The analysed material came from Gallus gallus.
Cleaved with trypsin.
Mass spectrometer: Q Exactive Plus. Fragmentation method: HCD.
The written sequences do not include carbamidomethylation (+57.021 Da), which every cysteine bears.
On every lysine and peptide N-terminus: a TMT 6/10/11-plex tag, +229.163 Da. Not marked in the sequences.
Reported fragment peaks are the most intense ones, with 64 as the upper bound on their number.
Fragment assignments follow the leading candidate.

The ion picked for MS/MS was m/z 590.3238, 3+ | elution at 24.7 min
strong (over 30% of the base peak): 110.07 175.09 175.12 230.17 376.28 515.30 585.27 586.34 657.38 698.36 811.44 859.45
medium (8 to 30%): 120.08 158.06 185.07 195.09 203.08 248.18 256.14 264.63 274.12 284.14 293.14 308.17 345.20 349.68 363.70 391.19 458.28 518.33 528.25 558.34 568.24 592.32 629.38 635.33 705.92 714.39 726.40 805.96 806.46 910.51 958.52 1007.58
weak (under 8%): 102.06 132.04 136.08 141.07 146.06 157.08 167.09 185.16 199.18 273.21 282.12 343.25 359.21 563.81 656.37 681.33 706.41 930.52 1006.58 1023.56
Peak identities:
175.12	y1 +R
391.19	y3 +SE
528.25	y4 +H
264.63	y4^2+
585.27	y5 +G
293.14	y5^2+
698.36	y6 +L
349.68	y6^2+
811.44	y7 +I
910.51	y8 +V
345.20	b1 +D
458.28	b2 +I
515.30	b3 +G
586.34	b4 +A
657.38	b5 +A
859.45	b6 +W[Oxidation]
958.52	b7 +V
568.24	y5-NH3
284.14	y5-H2O^2+
681.33	y6-NH3
558.34	a4
629.38	a5
930.52	a7
167.09	internal GH-CO
195.09	internal GH
274.12	internal AW[Oxidation]
282.12	internal GHS
308.17	internal LGH
102.06	immonium E
110.07	immonium H
230.17	tag ion
What it could be: {"DIGAAW[Oxidation]VILGHSER": "high"}
PTMs: oxidation on W6 | Calculated monoisotopic mass: 1767.9471 Da | Bonds covered: 12 of 13 | From protein: Triosephosphate isomerase (TPI1, P00940) | Position in protein: 85-98 | Precursor neutral mass: 1767.950 Da | Residues whose order the peaks leave open: S12-E13